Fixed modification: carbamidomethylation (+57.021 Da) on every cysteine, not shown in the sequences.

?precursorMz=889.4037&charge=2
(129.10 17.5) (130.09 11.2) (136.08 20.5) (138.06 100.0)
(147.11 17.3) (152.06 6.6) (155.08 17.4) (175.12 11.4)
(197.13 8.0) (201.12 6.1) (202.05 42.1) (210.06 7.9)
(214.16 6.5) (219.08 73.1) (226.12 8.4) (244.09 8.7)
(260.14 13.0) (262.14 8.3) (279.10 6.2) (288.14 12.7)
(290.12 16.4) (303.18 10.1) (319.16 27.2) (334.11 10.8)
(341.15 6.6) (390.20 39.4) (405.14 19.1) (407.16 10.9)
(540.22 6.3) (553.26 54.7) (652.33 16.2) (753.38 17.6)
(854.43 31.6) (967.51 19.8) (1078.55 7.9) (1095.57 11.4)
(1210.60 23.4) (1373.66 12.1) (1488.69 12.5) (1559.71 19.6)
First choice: AM(ox)ADYDQLTTVYAGDK
Estimated confidence: almost certain
Chemical formula: C76H116N18O29S
Error: +2.9 ppm
Matched intensity: 71%
Backbone bonds with an ion: 14 of 15
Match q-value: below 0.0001
Source protein: Protein ctg-1 (ctg-1, O17907)
Protein positions: 273-288
Organism: Caenorhabditis elegans
Order not shown by the fragments: A1-M2
Fragment ions: y1-H2O at 129.10; y1-NH3 at 130.09; imm(Y) at 136.08; y1 at 147.11; b2-CH4SO at 155.08; int. TV at 201.12; b2 at 219.08; b3-CH4SO at 226.12; int. DQ at 244.09; y2 at 262.14; int. DY at 279.10; b3 at 290.12; y3 at 319.16; int. M(ox)AD at 334.11; b4-CH4SO at 341.15; y4 at 390.20; b4 at 405.14; int. YDQ at 407.16; y5 at 553.26; y6 at 652.33; y7 at 753.38; y8 at 854.43; y9 at 967.51; y10-NH3 at 1078.55; y10 at 1095.57; y11 at 1210.60; y12 at 1373.66; y13 at 1488.69; y14 at 1559.71

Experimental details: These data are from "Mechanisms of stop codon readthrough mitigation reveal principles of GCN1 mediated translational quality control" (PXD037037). Species in the dataset: Caenorhabditis elegans and Homo sapiens. The enzyme used for digestion was trypsin. The peptide ions were fragmented by HCD; the mass spectrometer was Q Exactive HF.